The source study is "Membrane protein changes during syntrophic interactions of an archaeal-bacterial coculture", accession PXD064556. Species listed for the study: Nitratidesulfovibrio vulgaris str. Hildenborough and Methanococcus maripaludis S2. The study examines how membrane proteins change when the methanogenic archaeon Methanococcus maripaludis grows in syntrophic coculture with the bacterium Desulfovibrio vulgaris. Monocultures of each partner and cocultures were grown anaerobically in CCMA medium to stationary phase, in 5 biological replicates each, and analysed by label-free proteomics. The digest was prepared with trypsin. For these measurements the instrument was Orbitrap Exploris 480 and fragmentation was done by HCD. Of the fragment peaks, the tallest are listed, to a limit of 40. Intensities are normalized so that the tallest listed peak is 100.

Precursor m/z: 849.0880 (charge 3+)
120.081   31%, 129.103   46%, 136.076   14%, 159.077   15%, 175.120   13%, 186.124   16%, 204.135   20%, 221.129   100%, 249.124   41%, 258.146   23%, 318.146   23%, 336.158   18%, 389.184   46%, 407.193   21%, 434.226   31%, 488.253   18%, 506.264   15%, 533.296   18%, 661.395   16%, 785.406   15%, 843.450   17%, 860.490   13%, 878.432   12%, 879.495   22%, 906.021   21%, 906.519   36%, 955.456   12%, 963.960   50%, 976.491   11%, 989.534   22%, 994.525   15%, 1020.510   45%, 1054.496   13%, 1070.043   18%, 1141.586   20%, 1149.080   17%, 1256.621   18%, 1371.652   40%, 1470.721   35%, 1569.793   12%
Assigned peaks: y2 = 204.135, y4 = 434.226, y5 = 533.296, y6 = 661.395, y8 = 879.495, y9 = 994.525, y10 = 1141.586, y11 = 1256.621, y12 = 1371.652, y13 = 1470.721, y14 = 1569.793, y14++ = 785.406, y16++ = 878.432, y18++ = 963.960, y19++ = 1020.510, y20++ = 1070.043, y22++ = 1149.080, b2 = 249.124, b3 = 336.158, b4 = 407.193, b5 = 506.264, b10 = 976.491, y1-H2O = 129.103, y2-H2O = 186.124, y5-H2O++ = 258.146, y18-NH3++ = 955.456, b3-H2O = 318.146, b4-H2O = 389.184, b5-H2O = 488.253, a2 = 221.129, int SA = 159.077, imm. F = 120.081
Suggested sequence: TFSAVLGNGEVVDDFDFAKVTEGK
Chance of being right: 0.99
Monoisotopic mass: 2544.2384 Da; Neutral mass: 2544.242 Da; Order not shown by the fragments: T1-F2, G7-N8, G9-E10, F17-A18, T21-E22, G23-K24